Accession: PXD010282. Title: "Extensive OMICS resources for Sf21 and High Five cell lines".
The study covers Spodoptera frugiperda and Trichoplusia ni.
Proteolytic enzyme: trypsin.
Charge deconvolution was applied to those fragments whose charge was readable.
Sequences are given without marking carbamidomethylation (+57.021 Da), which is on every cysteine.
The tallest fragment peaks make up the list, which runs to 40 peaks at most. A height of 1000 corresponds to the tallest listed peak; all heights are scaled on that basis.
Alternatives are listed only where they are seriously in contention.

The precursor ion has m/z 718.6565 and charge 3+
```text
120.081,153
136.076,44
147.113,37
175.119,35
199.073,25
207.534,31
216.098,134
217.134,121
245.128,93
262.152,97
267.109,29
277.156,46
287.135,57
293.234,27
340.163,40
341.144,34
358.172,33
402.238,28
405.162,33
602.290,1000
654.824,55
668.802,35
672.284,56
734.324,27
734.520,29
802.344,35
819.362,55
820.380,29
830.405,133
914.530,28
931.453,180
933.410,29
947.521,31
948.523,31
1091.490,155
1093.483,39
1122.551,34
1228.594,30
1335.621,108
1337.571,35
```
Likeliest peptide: SQAAAENFPFCTIDPNESR [99%]
Modified residues: only the fixed ones; Matched intensity: 76%; Cleavages seen: 11 of 18; Source protein: Obg-like ATPase 1 (LOC113504457, A0A7E5WPE2); Protein positions: 44-62; Species: Trichoplusia ni; Neutral mass: 2152.948 Da; Residues whose order the peaks leave open: S1-Q2, A5-N7, P9-F10, I13-D14, P15-E17
Fragment assignments:
imm F: 120.081
y1: 175.119
b2-NH3: 199.073
b2: 216.098
y2-NH3: 245.128
y2: 262.152
b3: 287.135
b4-H2O: 340.163
b4-NH3: 341.144
b4: 358.172
PFC internal: 405.162
y5: 602.290
b7: 672.284
PFCTID internal: 734.324
b8-NH3: 802.344
b8: 819.362
y7: 830.405
y8: 931.453
y9: 1091.490
y11: 1335.621